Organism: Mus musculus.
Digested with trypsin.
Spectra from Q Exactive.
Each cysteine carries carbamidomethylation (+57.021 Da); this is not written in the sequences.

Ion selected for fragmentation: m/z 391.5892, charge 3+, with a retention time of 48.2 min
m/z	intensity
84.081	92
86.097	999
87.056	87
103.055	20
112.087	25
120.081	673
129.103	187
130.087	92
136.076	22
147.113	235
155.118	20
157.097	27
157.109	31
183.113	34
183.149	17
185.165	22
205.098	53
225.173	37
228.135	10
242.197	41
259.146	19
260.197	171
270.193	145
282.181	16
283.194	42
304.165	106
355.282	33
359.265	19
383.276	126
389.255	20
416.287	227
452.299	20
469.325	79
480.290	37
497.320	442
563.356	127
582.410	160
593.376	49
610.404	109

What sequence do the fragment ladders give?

The neutral mass calculated from the precursor m/z 391.5892 and charge 3+ is 1171.746 Da.

With water plus a proton (19.018) as the starting point, the y ladder from the C-terminus reads:
y1 147.113: +128.095 = K
y2 260.197: +113.084 = L/I
y3 359.265: +99.068 = V
y4 416.287: +57.022 = G
y5 563.356: +147.069 = F
End of the y ladder to MH+: 609.40 = a gap (residues unknown)

b series, N-terminal end first, starting from the mass of a proton (1.007):
b2 270.193: +269.186 = a gap (could be L/I + R, in either order)
b3 383.276: +113.083 = L/I
b4 497.320: +114.044 = N
b5 610.404: +113.084 = L/I

Partial sequence: <269.186>LNLFGVLK. L is written for L/I.

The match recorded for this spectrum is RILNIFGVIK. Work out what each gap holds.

269.186: RI, 269.185 by calculation
The whole peptide comes to 1171.744 Da, against 1171.746 measured.

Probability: 0.99
Fragment assignments:
86.097  imm L/I
120.081  imm F
497.320  b4
147.113  y1
416.287  y4
129.103  y1-H2O
260.197  y2
582.410  a5
270.193  b2
563.356  y5
383.276  b3
610.404  b5
304.165  int(FGV)
84.081  imm K-NH3
130.087  y1-NH3
87.056  imm N
469.325  a4
205.098  int(FG)
593.376  b5-NH3
242.197  a2
480.290  b4-NH3
355.282  a3
157.097  int(GV)
112.087  imm R-NH3
359.265  y3
282.181  y5^2
228.135  int(LN)